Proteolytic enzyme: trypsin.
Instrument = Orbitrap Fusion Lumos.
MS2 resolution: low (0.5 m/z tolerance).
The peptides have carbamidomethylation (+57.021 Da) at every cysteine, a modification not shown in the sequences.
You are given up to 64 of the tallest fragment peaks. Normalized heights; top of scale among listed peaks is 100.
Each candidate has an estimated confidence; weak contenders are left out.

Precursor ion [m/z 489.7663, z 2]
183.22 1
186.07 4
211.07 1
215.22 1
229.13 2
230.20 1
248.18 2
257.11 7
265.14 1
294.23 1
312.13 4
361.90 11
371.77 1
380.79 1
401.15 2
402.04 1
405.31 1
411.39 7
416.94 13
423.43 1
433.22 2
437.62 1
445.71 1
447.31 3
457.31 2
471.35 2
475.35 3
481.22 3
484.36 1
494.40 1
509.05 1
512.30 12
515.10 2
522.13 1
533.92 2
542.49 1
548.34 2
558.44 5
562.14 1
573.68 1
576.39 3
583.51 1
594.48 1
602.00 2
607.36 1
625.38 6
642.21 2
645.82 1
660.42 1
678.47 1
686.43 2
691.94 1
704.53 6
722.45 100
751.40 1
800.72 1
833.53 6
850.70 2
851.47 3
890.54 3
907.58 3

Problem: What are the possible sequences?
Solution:
  AGQPLTYTK, firm

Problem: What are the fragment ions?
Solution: y2 at 248.18, b3 at 257.11, y6^2 at 361.90, y3 at 411.39, y7-18^2 at 416.94, y4 at 512.30, y5 at 625.38, y6-18 at 704.53, y6 at 722.45, y7-17 at 833.53, y8-17 at 890.54, y8 at 907.58

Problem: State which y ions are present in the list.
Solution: y2, y3, y4, y5, y6 and y8.

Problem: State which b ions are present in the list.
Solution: b3.